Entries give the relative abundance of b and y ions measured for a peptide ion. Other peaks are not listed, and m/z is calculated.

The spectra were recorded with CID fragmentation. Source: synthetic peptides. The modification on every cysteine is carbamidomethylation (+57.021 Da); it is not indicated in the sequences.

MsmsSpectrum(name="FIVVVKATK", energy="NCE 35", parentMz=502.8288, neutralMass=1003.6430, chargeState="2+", productMz=np.array([744.50,645.43,261.16,372.75,546.36,429.29,360.23,459.30,343.73,858.54,447.29,857.58,319.20,558.36,757.50,323.22,147.11,248.16,379.25,686.46]), y=np.array([1.000,0.370,0.350,0.350,0.220,0.170,0.120,0.120,0.090,0.090,0.070,0.060,0.050,0.050,0.030,0.020,0.010,0.010,0.010,0.010]), ann=["y7","y6","b2","y7^2","y5","y8^2","b3","b4","b6^2","b8","y4","y8","y3","b5","b7","y6^2","y1","y2","b7^2","b6"])

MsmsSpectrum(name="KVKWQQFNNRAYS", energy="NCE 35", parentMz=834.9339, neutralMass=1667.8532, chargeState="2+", productMz=np.array([782.41,721.35,1313.60,1127.52,999.46,700.88,770.89,871.41,724.34,665.36,610.29,670.40,798.46,945.53,1441.70,356.27,657.30,1059.57,496.25,542.34,1173.62,587.31,1540.77]), y=np.array([1.000,0.720,0.450,0.330,0.260,0.220,0.210,0.190,0.150,0.130,0.080,0.070,0.070,0.060,0.060,0.050,0.050,0.050,0.040,0.040,0.040,0.030,0.020]), ann=["b12^2","y11^2","y10","y9","y8","b11^2","y12^2","y7","y6","b10^2","y5","b5","b6","b7","y11","b3","y10^2","b8","y4","b4","b9","b9^2","y12"])

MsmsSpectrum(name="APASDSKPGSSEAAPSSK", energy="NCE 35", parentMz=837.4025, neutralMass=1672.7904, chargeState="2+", productMz=np.array([1017.48,1256.58,657.32,1232.61,801.88,418.23,753.36,442.19,717.84,529.23,920.43,560.30,1114.50,1145.58,1185.54,674.32,1505.71,1434.67,489.27,628.79,764.35,776.38,1347.64,327.17,616.81,863.41,898.43,493.23]), y=np.array([1.000,0.480,0.330,0.250,0.220,0.190,0.120,0.110,0.110,0.080,0.080,0.070,0.070,0.070,0.070,0.050,0.050,0.040,0.030,0.030,0.030,0.030,0.030,0.020,0.020,0.020,0.020,0.010]), ann=["y11","b14","b7","y13","y17^2","y4","y16^2","b5","y15^2","b6","y10","y6","b12","y12","b13","y14^2","y16","y15","y5","b14^2","b17^2","y8","y14","b4","y13^2","y9","b10","b11^2"])

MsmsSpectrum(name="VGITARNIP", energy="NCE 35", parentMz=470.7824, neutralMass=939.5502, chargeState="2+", productMz=np.array([671.38,570.34,392.74,499.30,442.27,270.18,371.23,841.49,784.47,343.20,421.25,157.10,336.20,229.15,413.25]), y=np.array([1.000,0.510,0.490,0.410,0.170,0.150,0.150,0.130,0.080,0.060,0.040,0.030,0.030,0.020,0.010]), ann=["y6","y5","y7^2","y4","b5","b3","b4","y8","y7","y3","y8^2","b2","y6^2","y2","b8^2"])

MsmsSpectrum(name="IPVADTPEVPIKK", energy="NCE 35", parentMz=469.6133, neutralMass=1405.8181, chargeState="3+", productMz=np.array([647.37,598.85,485.34,823.42,292.71,456.28,243.18,405.76,549.31,496.28,211.14,584.41,597.32,513.80,810.51,922.49,388.29,713.46]), y=np.array([1.000,0.590,0.539,0.333,0.308,0.308,0.180,0.180,0.154,0.128,0.077,0.077,0.077,0.051,0.051,0.051,0.026,0.026]), ann=["y12^2","y11^2","y4","b8","y5^2","y8^2","y4^2","y7^2","y10^2","b5","b2","y5","b6","y9^2","y7","b9","y3","y6"])

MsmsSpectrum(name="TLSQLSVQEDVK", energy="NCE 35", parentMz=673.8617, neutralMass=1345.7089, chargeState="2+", productMz=np.array([804.41,566.80,917.49,1132.58,618.31,543.31,717.38,490.25,1045.55,1200.61,1101.54,215.14,430.23,729.41,986.52,246.18,630.35,857.47,361.21,302.17,523.28,623.34]), y=np.array([1.000,0.550,0.520,0.520,0.300,0.230,0.200,0.130,0.120,0.100,0.080,0.060,0.060,0.060,0.060,0.050,0.050,0.050,0.040,0.030,0.030,0.030]), ann=["y7","y10^2","y8","y10","y5","b5","y6","y4","y9","b11","b10","b2","b4","b7","b9","y2","b6","b8","y3","b3","y9^2","y11^2"])